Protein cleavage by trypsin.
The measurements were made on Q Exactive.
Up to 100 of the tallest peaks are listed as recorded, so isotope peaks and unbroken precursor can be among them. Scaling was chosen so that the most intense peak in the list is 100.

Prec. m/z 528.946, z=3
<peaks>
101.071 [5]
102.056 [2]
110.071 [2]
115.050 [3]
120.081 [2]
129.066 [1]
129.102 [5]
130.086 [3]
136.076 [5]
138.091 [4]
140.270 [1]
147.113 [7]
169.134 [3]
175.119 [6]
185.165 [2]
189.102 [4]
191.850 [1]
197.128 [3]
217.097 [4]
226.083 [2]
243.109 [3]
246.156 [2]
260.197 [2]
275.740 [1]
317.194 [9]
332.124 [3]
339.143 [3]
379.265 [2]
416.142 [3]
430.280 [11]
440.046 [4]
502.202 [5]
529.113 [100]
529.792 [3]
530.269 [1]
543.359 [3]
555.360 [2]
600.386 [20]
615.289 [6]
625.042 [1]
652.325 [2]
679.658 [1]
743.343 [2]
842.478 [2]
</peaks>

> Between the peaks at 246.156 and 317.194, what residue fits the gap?
The gap is 71.038, which matches alanine (A), residue mass 71.037.

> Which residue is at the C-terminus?
That is arginine (R).

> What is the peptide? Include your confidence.
GSHGYIQNQGLLAAR
Certainty: confident, 99%
Alternative assignments: none in contention

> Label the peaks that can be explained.
101.071,immonium Q
110.071,immonium H
136.076,immonium Y
175.119,y1
243.109,int QN
246.156,y2
317.194,y3
339.143,b4
430.280,y4
502.202,b5
543.359,y5
600.386,y6
615.289,b6
743.343,b7
842.478,y8

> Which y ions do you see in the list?
y1, y2, y3, y4, y5, y6 and y8.

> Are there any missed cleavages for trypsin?
No site was missed.